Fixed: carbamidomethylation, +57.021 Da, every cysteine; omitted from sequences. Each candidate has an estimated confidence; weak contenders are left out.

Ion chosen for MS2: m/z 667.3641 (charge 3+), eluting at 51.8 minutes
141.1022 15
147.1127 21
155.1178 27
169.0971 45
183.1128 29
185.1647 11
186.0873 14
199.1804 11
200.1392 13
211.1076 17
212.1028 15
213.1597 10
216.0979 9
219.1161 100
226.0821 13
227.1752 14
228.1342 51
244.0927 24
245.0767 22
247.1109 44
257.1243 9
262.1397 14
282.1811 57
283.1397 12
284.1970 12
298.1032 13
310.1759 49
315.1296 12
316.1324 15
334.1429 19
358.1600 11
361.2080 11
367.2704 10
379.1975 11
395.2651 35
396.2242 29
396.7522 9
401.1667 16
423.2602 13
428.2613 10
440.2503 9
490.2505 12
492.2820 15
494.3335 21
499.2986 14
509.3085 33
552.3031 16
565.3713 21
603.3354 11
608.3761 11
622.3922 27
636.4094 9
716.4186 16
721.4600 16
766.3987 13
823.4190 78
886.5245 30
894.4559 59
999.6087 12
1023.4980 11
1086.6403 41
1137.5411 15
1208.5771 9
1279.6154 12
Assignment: INPAILVAANEAGVDEIYK, 0.99
Elemental formula: C90H146N22O29
Explained intensity: 52%
Cleavages seen: 15 of 18
Source protein: Histidinol dehydrogenase (hisD, A3DJF1)
Protein positions: 169-187
Protein's organism: Acetivibrio thermocellus
Residues the ladder does not order: I1-N2, P3-A4, V14-D15
Ions assigned:
141.1022 15 ?
147.1127 21 y1
155.1178 27 ?
169.0971 45 ?
183.1128 29 ?
185.1647 11 ?
186.0873 14 ?
199.1804 11 ?
200.1392 13 a2
211.1076 17 b2-NH3
212.1028 15 ?
213.1597 10 ?
216.0979 9 ?
219.1161 100 ?
226.0821 13 ?
227.1752 14 ?
228.1342 51 b2
244.0927 24 ?
245.0767 22 ?
247.1109 44 ?
257.1243 9 internal AAN
262.1397 14 ?
282.1811 57 internal PAI
283.1397 12 internal NPA
284.1970 12 internal LVA
298.1032 13 ?
310.1759 49 y2
315.1296 12 internal ANE
316.1324 15 ?
334.1429 19 ?
358.1600 11 internal DEI
361.2080 11 ?
367.2704 10 ?
379.1975 11 b4-NH3
395.2651 35 internal PAIL
396.2242 29 b4
396.7522 9 ?
401.1667 16 internal GVDE
423.2602 13 y3
428.2613 10 ?
440.2503 9 ?
490.2505 12 ?
492.2820 15 b5-NH3
494.3335 21 internal PAILV
499.2986 14 ?
509.3085 33 b5
552.3031 16 y4
565.3713 21 internal PAILVA
603.3354 11 ?
608.3761 11 ?
622.3922 27 b6
636.4094 9 ?
716.4186 16 ?
721.4600 16 b7
766.3987 13 y6
823.4190 78 y7
886.5245 30 ?
894.4559 59 y8
999.6087 12 ?
1023.4980 11 y9
1086.6403 41 ?
1137.5411 15 y10
1208.5771 9 y11
1279.6154 12 y12

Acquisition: Recorded for this sample: organism: SEM1b microbial consortium (Ruminiclostridium thermocellum, Coprothermobacter proteolyticus, Methanothermobacter thermautotrophicus and others); material: cells from culture; medium: spruce cellulose medium; time: 23 h. Proteins were subjected to digestion with trypsin. Run on Q Exactive, fragmented with HCD.